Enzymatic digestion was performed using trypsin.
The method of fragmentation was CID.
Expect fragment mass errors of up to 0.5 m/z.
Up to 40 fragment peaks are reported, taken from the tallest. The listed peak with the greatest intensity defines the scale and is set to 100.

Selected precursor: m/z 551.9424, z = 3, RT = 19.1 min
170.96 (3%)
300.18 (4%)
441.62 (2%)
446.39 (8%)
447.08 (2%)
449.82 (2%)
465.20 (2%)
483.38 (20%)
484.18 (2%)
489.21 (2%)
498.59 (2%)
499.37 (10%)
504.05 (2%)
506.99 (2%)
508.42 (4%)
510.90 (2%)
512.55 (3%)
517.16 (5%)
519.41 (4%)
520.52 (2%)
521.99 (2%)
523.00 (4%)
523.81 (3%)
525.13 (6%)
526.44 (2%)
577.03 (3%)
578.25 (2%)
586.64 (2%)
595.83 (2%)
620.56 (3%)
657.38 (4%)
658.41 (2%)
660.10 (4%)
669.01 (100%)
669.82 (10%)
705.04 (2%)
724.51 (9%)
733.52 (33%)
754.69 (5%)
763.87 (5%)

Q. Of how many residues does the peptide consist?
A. Length: 16 residues.

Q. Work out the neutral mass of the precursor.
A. 1652.805 Da, i.e. (m/z − 1.00728) × 3.

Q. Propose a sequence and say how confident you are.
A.
- STEPSHSRDASPVGVK (confident)

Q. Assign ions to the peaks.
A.
mz,ion
657.38,y7
508.42,y10++ +SRD
577.03,y11++ +H
620.56,y12++ +S
669.01,y13++ +P
446.39,y13+++
733.52,y14++ +E
705.04,b14++
724.51,y14-H2O++
483.38,y14-H2O+++
300.18,b3-H2O
499.37,y5 or b9++
658.41,y7 13C

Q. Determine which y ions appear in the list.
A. y7, y10, y11, y12, y13 and y14.

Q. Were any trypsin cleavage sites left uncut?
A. 1: after R8.

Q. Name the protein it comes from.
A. Voltage-dependent calcium channel gamma-2 subunit (Cacng2, O88602, Mus musculus), residues 243 to 258 (not unique: other genes encoding it, 1).